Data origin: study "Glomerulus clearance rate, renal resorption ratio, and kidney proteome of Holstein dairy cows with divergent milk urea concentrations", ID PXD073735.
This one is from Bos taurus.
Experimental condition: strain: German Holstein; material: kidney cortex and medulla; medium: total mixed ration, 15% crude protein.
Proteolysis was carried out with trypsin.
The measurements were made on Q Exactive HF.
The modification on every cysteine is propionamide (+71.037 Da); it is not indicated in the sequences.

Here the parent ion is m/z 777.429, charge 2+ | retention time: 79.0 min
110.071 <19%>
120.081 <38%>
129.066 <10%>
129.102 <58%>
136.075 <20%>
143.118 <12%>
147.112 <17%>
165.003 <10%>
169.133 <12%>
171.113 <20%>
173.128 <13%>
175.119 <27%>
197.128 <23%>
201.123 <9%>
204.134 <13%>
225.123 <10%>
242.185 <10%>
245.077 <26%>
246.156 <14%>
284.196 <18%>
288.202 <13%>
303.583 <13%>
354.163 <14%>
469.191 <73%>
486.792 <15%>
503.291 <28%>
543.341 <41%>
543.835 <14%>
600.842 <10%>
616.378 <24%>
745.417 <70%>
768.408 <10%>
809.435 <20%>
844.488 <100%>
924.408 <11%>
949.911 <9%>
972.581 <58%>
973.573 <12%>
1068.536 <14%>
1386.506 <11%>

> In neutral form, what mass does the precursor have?
Subtract 1.00728 from the m/z and multiply the result by 2: 1552.843 Da.

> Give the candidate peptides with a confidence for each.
{"[Gln->pyro-Glu]-QLEDLKVELSQLR": "secure"}

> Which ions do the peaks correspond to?
internal-LS-CO = 173.13; y1 = 175.12; a2 = 197.13; internal-LS = 201.12; b2 = 225.12; internal-LK = 242.19; internal-ED = 245.08; y2 = 288.20; b3 = 354.16; b4 = 469.19; y8(2+) = 486.79; y4 = 503.29; y9(2+) = 543.34; y10(2+) = 600.84; y5 = 616.38; y6 = 745.42; b7 = 809.44; y7 = 844.49; y8 = 972.58

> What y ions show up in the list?
y1, y2, y4, y5, y6, y7, y8, y9 and y10.

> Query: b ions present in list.
b2, b3, b4 and b7.

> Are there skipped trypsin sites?
The sequence shows 1: after K6.

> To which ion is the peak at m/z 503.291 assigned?
The m/z 503.291 peak is y4, meaning the last 4 residues (SQLR), charge 1+.